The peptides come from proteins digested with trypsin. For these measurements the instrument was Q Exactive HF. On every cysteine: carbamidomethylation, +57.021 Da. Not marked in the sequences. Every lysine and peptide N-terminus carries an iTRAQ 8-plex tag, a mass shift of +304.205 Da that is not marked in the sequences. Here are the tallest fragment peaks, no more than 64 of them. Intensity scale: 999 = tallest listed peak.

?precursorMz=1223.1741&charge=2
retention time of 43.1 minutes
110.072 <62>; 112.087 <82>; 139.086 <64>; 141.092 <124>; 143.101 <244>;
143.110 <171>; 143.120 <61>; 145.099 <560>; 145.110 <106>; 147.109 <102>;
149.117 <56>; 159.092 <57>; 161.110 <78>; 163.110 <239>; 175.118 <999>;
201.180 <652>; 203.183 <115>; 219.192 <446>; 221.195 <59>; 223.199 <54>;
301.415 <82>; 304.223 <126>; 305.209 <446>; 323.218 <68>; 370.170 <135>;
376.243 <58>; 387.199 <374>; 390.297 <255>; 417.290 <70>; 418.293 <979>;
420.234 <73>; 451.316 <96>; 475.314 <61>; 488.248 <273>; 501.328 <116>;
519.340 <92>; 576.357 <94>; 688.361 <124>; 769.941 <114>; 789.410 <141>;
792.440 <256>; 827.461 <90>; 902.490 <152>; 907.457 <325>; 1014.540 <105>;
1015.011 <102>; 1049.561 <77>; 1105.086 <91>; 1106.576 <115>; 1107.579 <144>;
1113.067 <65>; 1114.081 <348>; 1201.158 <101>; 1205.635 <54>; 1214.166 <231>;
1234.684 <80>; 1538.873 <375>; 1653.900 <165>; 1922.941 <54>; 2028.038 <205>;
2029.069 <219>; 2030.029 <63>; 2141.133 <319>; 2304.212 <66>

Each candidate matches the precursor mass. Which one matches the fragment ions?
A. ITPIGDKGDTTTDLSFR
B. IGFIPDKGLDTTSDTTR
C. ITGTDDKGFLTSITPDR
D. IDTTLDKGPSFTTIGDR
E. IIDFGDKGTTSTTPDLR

Candidate C.

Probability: 99%
Ion assignments: 112.087 -> immonium R-NH3; 175.118 -> y1+; 305.209 -> tag ion; 370.170 -> y3-NH3+; 387.199 -> y3+; 390.297 -> a1+; 418.293 -> b1+; 488.248 -> y4+; 501.328 -> b2-H2O+; 519.340 -> b2+; 576.357 -> b3+; 688.361 -> y6+; 769.941 -> y11++; 789.410 -> y7+; 792.440 -> b5+; 827.461 -> y12++; 902.490 -> y8+; 907.457 -> b6+; 1014.540 -> y16++; 1049.561 -> y9+; 1106.576 -> y10+; 1107.579 -> y10+ isotope; 1214.166 -> precursor-H2O++; 1538.873 -> y11+; 1653.900 -> y12+; 2028.038 -> y16+